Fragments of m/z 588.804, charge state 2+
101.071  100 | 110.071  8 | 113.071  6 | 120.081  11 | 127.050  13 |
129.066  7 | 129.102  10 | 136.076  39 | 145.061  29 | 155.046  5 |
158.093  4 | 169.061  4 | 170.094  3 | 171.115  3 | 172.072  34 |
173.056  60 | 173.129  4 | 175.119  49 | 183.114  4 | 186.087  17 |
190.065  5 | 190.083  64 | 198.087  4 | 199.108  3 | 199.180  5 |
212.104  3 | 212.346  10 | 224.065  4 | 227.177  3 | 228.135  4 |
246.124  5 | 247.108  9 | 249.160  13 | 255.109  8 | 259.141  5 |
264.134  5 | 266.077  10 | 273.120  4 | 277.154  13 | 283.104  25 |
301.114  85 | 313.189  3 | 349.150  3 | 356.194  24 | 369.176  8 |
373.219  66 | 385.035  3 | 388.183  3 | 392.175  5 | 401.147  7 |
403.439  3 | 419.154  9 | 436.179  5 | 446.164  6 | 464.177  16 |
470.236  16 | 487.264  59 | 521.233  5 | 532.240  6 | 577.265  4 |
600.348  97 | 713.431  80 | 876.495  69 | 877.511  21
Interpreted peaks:
175.12 y1+ +R
373.22 y3+ +PT
487.26 y4+ +N
600.35 y5+ +L
713.43 y6+ +L
876.50 y7+ +Y
173.06 b2+ +DG
301.11 b3+ +Q
464.18 b4+ +Y
577.27 b5+ +L
158.09 y1-NH3+
259.14 y2-NH3+
356.19 y3-NH3+
470.24 y4-NH3+
155.05 b2-H2O+
283.10 b3-H2O+
446.16 b4-H2O+
145.06 a2+
273.12 a3+
171.12 int PT-CO
186.09 int GQ
199.11 int PT
199.18 int LL-CO
212.10 int NP
227.18 int LL
228.14 int LN
249.16 int YL-CO
277.15 int YL
349.15 int GQY
101.07 immonium Q
136.08 immonium Y
Matches: {"DGQYLLNPTR": "very strong, 99%"}
Formula: C51H81N15O17
Calculated monoisotopic mass: 1175.5935 Da
Cleavages seen: 7 of 9
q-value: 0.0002
From protein: Polyribonucleotide nucleotidyltransferase (pnp, Q0KCT4)
Protein positions: 160-169
Residues whose order the peaks leave open: D1-G2, P8-T9

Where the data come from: Species: Cupriavidus necator H16. Promoter pull-down assays with crude protein extracts of a Ralstonia eutropha (Cupriavidus necator) H16-derived PHA copolymer-producing strain were used to find putative transcriptional regulators of the phasin gene phaP1 and the depolymerase genes phaZ3 and phaZ5. Extracts came from the growth phase (24 h, basal PHA) and the PHA-accumulation phase (72 h) on canola oil. Sample details: strain: Re2058/pCB113 (derived from H16); material: promoter pull-down eluate from crude protein extract; medium: mineral salts medium with canola oil and urea; treatment: promoter DNA pull-down. Peptides were produced with trypsin as the protease. Note that the instrument was Q Exactive HF. Where isotope peaks gave a fragment's charge, it was converted to its singly charged m/z.